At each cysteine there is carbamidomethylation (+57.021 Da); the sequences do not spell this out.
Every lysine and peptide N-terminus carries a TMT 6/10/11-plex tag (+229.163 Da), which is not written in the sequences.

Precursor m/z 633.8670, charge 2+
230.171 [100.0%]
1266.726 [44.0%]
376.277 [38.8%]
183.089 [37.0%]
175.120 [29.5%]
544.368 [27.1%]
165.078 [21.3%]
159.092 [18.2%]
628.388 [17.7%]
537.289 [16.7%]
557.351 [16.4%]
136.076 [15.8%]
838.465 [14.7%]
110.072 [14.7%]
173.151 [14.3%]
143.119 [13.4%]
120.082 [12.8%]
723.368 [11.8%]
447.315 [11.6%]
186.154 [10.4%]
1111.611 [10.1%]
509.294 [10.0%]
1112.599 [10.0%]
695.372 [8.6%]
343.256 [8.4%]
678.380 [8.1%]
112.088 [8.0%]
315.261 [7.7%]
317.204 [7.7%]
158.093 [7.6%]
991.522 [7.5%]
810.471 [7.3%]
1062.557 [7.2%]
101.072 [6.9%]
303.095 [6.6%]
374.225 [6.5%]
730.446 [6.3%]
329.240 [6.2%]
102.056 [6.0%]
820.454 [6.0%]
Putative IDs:
- SGYWPAK (99%)
Mods: only the fixed ones | Monoisotopic mass: 1265.7174 Da | Precursor error: +1.6 ppm | Explained intensity: 51% | Cleavages seen: 6 of 6 | Protein match: Aerobic-type carbon monoxide dehydrogenase homolog, large subunit (coxL2, Q0KDS2) | Protein's organism: Cupriavidus necator | Neutral mass: 1265.719 Da
Interpreted peaks:
230.171 [100.0%] cleaved tag
1266.726 [44.0%] precursor
376.277 [38.8%] y1
183.089 [37.0%] none
175.120 [29.5%] none
544.368 [27.1%] y3
165.078 [21.3%] none
159.092 [18.2%] Imm-W
628.388 [17.7%] none
537.289 [16.7%] b3
557.351 [16.4%] none
136.076 [15.8%] Imm-Y
838.465 [14.7%] none
110.072 [14.7%] none
173.151 [14.3%] none
143.119 [13.4%] none
120.082 [12.8%] none
723.368 [11.8%] b4
447.315 [11.6%] y2
186.154 [10.4%] none
1111.611 [10.1%] none
509.294 [10.0%] a3
1112.599 [10.0%] none
695.372 [8.6%] a4
343.256 [8.4%] none
678.380 [8.1%] none
112.088 [8.0%] none
315.261 [7.7%] none
317.204 [7.7%] b1
158.093 [7.6%] none
991.522 [7.5%] none
810.471 [7.3%] none
1062.557 [7.2%] none
101.072 [6.9%] none
303.095 [6.6%] none
374.225 [6.5%] b2
730.446 [6.3%] y4
329.240 [6.2%] none
102.056 [6.0%] none
820.454 [6.0%] none

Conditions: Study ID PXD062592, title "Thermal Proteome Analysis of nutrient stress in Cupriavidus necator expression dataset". This sample is of Cupriavidus necator H16 origin. Sample details: strain: H16; material: cells. The digest was prepared with trypsin. Measured on Q Exactive. Processing: isotope clusters collapsed and converted to charge 1; other peaks left as measured.